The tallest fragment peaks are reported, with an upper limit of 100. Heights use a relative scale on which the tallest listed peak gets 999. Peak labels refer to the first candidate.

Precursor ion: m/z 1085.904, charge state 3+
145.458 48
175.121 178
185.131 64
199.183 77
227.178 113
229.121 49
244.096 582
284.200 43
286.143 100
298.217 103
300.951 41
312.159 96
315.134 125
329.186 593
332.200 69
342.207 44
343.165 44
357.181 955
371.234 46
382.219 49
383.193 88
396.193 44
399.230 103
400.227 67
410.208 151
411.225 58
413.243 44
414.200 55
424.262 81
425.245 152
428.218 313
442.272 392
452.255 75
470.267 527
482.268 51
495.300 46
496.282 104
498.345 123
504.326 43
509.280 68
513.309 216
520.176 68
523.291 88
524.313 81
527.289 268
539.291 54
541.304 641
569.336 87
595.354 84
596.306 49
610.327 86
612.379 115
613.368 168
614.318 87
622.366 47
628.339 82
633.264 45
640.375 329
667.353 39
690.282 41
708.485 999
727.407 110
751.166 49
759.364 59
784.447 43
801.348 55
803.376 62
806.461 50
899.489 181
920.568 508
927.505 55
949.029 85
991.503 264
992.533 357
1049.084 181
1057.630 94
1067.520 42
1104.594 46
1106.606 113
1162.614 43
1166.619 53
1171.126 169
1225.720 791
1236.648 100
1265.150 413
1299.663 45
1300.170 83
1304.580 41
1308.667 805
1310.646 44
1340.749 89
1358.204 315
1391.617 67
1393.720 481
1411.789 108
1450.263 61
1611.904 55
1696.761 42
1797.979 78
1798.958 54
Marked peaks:
mz,ion
175.12,y_1
498.35,y_4
708.49,y_6
920.57,y_8
1057.63,y_9
1225.72,y_11
613.37,y_11(2+)
1340.75,y_12
1411.79,y_13
1611.90,y_15
806.46,y_15(2+)
1797.98,y_17
899.49,y_17(2+)
949.03,y_18(2+)
992.53,y_19(2+)
1049.08,y_20(2+)
1106.61,y_21(2+)
1171.13,y_22(2+)
1236.65,y_23(2+)
1265.15,y_24(2+)
1308.67,y_25(2+)
1358.20,y_26(2+)
1393.72,y_27(2+)
1450.26,y_28(2+)
244.10,b_3
357.18,b_4
470.27,b_5
541.30,b_6
640.38,b_7
727.41,b_8
1162.61,y_22-NH3(2+)
1299.66,y_25-H2O(2+)
452.26,b_5-H2O
523.29,b_6-H2O
622.37,b_7-H2O
329.19,a_4
442.27,a_5
513.31,a_6
612.38,a_7
185.13,IA internal
199.18,LI-CO internal
227.18,LI internal
229.12,DL internal
284.20,IAV internal
286.14,GDL internal
298.22,LIA internal
342.21,DLI internal
371.23,IAVS internal
399.23,GDLI internal
413.24,DLIA internal
1300.17,y_25-H2O(2+) 13C
Rank 1: AGDLIAVSGMEDISVGETVADPAHPDPLPILR
Reliability: 99%
Bond coverage: 22 of 31; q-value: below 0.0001; Neutral mass: 3254.690 Da; Stretches of unproven order: A1-D3, G16-E17, T18-V19, P22-A23, P25-D26, P27-L28, P29-L31

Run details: Recorded for this sample: material: bacterial cells; medium: meat simulation medium; time: exponential growth phase. The digest was prepared with trypsin. Data were collected with HCD fragmentation on Q Exactive HF-X.